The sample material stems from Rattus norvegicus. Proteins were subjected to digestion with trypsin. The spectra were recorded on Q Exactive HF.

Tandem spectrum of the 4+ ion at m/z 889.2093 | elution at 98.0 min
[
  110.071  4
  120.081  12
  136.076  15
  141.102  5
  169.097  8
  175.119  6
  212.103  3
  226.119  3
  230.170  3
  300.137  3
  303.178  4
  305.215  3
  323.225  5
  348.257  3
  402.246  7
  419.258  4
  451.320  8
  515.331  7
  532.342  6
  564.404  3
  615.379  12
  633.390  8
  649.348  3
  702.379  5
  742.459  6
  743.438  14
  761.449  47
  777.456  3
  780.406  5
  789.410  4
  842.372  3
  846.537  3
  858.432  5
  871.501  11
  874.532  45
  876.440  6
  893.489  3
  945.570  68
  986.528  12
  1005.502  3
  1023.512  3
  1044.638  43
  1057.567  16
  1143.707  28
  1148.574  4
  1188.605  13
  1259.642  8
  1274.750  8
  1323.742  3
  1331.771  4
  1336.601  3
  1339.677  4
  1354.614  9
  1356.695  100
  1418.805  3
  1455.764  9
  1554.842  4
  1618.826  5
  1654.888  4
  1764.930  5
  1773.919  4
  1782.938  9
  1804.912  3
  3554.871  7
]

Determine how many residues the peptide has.
Its length is 31 residues.

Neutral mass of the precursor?
M = (m/z − 1.00728) × 4 = 3552.808 Da.

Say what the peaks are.
175.119,y1
303.178,y2
402.246,y3
515.331,y4
742.459,y6
871.501,y7
986.528,y8
1057.567,y9
1188.605,y10
1259.642,y11
1356.695,y12
1455.764,y13
1618.826,y14
419.258,b1
532.342,b2
633.390,b3
761.449,b4
874.532,b5
945.570,b6
1044.638,b7
1143.707,b8
1274.750,b9
1331.771,b10
1418.805,b11
1339.677,y12-NH3
615.379,b3-H2O
743.438,b4-H2O
846.537,a5
141.102,PA-CO internal
169.097,PA internal
300.137,PAM internal
136.076,immonium Y
305.215,cleaved tag

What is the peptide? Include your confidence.
1. (tmtpro)-NITQIAVVMGSC(cam)TAGGAYVPAMADENIIVQR: 99%

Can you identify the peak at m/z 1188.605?
Ion y10 is the peak at m/z 1188.605: the last 10 residues (MADENIIVQR), charge 1+.

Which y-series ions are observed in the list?
y1, y2, y3, y4, y6, y7, y8, y9, y10, y11, y12, y13 and y14.